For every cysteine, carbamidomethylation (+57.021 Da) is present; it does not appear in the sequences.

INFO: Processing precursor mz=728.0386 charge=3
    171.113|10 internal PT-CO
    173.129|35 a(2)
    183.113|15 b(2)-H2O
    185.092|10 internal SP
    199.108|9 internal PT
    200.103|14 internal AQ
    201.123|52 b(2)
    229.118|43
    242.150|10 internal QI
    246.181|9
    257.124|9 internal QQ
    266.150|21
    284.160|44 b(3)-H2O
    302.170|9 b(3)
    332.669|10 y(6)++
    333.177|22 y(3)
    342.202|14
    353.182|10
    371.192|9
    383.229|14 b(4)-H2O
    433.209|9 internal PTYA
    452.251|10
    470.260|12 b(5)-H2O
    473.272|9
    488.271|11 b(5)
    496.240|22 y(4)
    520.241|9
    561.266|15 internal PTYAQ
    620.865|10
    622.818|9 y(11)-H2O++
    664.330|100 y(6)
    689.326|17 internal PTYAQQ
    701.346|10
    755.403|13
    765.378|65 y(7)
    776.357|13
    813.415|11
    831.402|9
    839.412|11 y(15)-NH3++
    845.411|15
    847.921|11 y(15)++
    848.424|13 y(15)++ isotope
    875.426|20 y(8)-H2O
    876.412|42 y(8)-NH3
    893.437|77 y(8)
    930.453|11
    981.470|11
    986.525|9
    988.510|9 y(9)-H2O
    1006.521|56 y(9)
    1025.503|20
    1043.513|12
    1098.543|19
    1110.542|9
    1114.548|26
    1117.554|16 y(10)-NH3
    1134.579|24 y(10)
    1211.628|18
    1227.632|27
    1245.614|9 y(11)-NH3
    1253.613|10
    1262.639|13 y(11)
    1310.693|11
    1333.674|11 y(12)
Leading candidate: VTTVSPTYAQQIQTPAYGEK, probability 0.99
Modifications: none
Monoisotopic mass: 2181.0954 Da
Precursor mass error: -0.6 ppm
Share of listed intensity explained: 68%
Cleavages seen: 12 of 19
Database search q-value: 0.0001
Source protein: Glycogen synthase 1 (glgA1, P74521)
Measured neutral mass: 2181.094 Da
Order not shown by the fragments: V1-T2, V4-S5, P6-Y8, P15-A16, G18-K20

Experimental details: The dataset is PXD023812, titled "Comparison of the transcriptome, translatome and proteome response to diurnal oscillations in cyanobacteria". The biological material was derived from Synechocystis sp. PCC 6803 substr. GT-I. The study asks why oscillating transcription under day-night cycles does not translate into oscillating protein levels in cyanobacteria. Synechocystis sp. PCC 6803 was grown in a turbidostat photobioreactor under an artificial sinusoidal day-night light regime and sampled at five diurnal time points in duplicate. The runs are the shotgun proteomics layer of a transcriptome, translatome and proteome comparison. Enzyme used for proteolysis: trypsin. MS2 spectra: HCD, acquired on Q Exactive HF.